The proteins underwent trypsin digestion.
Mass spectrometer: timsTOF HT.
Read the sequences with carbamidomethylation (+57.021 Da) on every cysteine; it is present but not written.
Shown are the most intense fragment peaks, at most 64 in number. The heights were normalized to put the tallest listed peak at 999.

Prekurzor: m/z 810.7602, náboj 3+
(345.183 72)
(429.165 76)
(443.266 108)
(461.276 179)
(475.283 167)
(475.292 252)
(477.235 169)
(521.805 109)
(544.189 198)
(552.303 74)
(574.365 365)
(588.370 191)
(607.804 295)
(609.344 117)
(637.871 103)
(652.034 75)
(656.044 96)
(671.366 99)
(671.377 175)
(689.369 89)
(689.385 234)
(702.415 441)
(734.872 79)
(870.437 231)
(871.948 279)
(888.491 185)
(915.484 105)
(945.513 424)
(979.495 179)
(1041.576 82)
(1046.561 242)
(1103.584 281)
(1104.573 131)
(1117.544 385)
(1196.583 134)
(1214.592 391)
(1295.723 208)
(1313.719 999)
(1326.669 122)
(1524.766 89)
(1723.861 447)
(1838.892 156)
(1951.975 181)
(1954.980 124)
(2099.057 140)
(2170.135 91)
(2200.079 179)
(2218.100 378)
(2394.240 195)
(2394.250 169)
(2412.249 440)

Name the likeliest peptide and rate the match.
#1 VLTFLDPESDPLGTGWNIIQSK [99%]

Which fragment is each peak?
475.292	y4
588.370	y5
702.415	y6
888.491	y7
945.513	y8
1046.561	y9
1103.584	y10
1313.719	y12
2218.100	y20
461.276	b4
574.365	b5
689.385	b6
915.484	b8
1117.544	b10
1214.592	b11
1295.723	y12-H2O
1723.861	y16-H2O
1838.892	y17-H2O
1951.975	y18-H2O
2099.057	y19-H2O
2200.079	y20-H2O
443.266	b4-H2O
671.377	b6-H2O
1196.583	b11-H2O
1524.766	b15-H2O
477.235	internal TFLD

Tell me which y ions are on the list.
y4, y5, y6, y7, y8, y9, y10, y12 and y20.

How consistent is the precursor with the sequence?
The m/z calculates to 810.7566, so the error is +4.5 ppm.